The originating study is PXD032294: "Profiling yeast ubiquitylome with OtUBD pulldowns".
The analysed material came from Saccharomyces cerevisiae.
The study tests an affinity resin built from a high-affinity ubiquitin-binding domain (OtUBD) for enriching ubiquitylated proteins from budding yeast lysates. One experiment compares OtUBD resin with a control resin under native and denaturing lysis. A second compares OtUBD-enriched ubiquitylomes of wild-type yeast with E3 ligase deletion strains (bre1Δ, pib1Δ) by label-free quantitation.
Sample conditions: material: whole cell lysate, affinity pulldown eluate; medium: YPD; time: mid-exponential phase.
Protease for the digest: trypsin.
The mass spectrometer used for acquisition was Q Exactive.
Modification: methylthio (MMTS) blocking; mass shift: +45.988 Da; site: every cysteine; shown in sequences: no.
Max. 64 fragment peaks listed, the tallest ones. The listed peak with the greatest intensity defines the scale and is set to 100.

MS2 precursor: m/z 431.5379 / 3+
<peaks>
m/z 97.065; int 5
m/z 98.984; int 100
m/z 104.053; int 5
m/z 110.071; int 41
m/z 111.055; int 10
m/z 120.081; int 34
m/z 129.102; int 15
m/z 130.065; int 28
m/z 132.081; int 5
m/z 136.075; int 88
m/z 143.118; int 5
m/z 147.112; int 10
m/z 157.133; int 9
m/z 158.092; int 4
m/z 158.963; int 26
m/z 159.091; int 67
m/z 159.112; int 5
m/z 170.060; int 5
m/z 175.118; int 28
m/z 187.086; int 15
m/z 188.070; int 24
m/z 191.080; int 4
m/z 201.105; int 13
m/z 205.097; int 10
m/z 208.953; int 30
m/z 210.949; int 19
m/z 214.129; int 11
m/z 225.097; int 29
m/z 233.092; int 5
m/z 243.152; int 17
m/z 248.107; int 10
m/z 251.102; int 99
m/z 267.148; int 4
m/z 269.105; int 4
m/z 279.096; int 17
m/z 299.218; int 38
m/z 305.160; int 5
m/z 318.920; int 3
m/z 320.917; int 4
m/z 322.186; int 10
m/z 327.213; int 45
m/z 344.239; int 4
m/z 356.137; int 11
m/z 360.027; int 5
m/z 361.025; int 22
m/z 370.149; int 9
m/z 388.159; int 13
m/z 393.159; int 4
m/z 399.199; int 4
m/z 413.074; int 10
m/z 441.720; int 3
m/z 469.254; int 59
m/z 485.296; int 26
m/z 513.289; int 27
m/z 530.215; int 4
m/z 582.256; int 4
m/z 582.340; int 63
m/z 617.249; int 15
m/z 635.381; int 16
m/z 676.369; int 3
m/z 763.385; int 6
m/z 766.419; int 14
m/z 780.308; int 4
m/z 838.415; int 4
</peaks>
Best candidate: RGLWYSHMGW (confidence 98%)
Modifications: none; Molecular formula: C61H81N17O13S; Mass error: -0.1 ppm; Share of listed intensity explained: 36%; Bond coverage: 7 of 9; Taxon: Saccharomyces cerevisiae; Cleavage: one end was not made by the enzyme; Residues the ladder does not order: R1-G2, M8-G9
What each peak is: 136.08 imm Y, 159.09 imm W, 327.21 b3, 110.07 imm H, 299.22 a3, 513.29 b4, 485.30 a4, 187.09 y1-H2O, 617.25 y5, 388.16 internal YSH, 356.14 internal SHM, 214.13 b2, 205.10 y1, 370.15 internal YSH-H2O, 763.39 b6, 104.05 imm M, 530.22 y4, 780.31 y6, 393.16 y3, 441.72 b7-H2O²⁺